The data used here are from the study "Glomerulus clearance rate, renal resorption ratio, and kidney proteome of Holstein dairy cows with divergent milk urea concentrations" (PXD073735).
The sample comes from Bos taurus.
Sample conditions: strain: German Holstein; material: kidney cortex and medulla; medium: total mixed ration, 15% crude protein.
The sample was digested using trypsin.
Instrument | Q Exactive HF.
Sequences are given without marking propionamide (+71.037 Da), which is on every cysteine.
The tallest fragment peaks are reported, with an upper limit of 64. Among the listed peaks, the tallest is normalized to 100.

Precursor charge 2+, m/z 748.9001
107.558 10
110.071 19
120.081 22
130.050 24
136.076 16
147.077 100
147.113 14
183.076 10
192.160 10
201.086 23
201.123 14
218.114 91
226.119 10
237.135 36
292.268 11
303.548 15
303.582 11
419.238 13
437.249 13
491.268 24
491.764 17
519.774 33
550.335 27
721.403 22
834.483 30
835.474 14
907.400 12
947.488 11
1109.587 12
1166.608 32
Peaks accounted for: 110.071 is Imm-H; 130.050 is y(1)-NH3; 147.077 is y(1); 201.086 is y(2)-NH3; 201.123 is internal-VT; 218.114 is y(2); 237.135 is b(2); 419.238 is b(4)-H2O; 437.249 is b(4); 491.268 is b(10)^2+; 519.774 is b(11)^2+; 550.335 is b(5); 721.403 is b(8); 834.483 is b(9); 1109.587 is b(12); 1166.608 is b(13)
Candidates: {"HVTVIGGGLM(+15.99)GAGIAQ": "high"}
Formula: C64H109N19O20S
Neutral mass: 1495.786 Da
Specificity: one end was not made by the enzyme
Order not shown by the fragments: H1-V2, T3-V4